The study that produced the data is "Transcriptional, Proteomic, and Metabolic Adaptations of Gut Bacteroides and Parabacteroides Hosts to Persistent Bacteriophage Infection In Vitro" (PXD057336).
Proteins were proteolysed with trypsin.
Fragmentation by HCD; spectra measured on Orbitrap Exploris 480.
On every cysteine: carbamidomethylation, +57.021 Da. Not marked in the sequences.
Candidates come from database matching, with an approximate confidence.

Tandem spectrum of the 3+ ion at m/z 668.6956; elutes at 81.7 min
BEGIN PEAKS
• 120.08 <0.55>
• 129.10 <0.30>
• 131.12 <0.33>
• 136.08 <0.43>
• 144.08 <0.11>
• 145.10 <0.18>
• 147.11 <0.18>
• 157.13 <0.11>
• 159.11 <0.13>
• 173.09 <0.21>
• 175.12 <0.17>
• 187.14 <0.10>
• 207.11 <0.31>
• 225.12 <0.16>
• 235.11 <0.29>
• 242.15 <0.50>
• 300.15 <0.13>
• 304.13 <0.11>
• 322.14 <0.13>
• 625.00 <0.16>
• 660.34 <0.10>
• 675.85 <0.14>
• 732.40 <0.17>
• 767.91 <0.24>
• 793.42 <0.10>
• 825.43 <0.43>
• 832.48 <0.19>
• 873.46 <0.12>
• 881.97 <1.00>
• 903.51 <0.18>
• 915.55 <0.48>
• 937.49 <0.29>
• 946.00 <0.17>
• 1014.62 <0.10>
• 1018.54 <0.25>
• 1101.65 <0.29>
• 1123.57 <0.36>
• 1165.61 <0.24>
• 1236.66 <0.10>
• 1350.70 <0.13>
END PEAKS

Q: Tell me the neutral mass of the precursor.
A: 2003.065 Da, i.e. (m/z − 1.00728) × 3.

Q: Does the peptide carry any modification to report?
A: None to report.

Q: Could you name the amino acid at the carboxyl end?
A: Arginine, symbol R.

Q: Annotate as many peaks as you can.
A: 175.12: y1; 793.42: y6; 1123.57: y9; 1236.66: y10; 1350.70: y11; 675.85: y11 2+; 732.40: y12 2+; 767.91: y13 2+; 825.43: y14 2+; 881.97: y15 2+; 946.00: y16 2+; 242.15: b2; 903.51: y7-H2O; 873.46: y15-NH3 2+; 937.49: y16-NH3 2+; 225.12: b2-NH3; 300.15: LDA internal; 136.08: immonium Y

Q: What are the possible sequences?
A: IQLDALNLSDKNYEIVR, 99%

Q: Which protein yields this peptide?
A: Vitamin B12 transporter BtuB (btuB_1, A0A6N2R5X6, Bacteroides intestinalis), residues 637 to 653 (not unique: other genes encoding it, 6).

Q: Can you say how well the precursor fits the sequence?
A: theoretical_mz=668.6969; error=-1.9 ppm.

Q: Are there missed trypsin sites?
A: The chain stayed uncut after K11, which makes 1.

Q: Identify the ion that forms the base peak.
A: At m/z 881.97: y15 2+, corresponding to the last 15 residues (LDALNLSDKNYEIVR), charge 2+.